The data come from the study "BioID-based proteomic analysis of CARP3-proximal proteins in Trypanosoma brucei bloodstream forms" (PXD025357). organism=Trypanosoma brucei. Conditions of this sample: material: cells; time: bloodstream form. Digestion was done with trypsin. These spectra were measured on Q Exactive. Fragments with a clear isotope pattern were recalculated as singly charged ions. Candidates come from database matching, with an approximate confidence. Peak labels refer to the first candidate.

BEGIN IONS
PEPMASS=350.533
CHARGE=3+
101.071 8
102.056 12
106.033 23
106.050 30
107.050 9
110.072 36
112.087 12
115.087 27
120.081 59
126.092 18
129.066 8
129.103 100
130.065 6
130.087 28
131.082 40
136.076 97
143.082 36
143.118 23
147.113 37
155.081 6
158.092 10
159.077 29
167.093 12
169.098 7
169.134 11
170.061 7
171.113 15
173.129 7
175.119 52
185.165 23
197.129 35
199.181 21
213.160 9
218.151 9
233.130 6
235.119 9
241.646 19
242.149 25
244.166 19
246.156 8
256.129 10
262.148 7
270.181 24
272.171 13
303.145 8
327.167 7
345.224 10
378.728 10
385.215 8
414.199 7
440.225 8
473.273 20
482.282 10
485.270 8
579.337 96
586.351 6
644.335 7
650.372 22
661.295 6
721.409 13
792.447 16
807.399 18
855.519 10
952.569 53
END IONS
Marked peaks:
110.07 → imm H
112.09 → imm R-17
131.08 → a2
158.09 → y1-17
159.08 → b2
175.12 → y1
233.13 → y4-17^2+
241.65 → y4^2+
242.15 → int(AVA)
246.16 → y2
345.22 → y3
482.28 → y4
579.34 → y5
650.37 → y6
721.41 → y7
792.45 → y8
Candidate peptides: {"SAVAAAPHVAR": "confident, 99%"}
Modified residues: none; Elemental formula: C45H76N16O13; Share of listed intensity explained: 30%; Cleavages seen: 9 of 10; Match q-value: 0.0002; Source protein: AMP deaminase (Tb09.211.1320, Q38E23); Species: Trypanosoma brucei; Order not shown by the fragments: S1-A2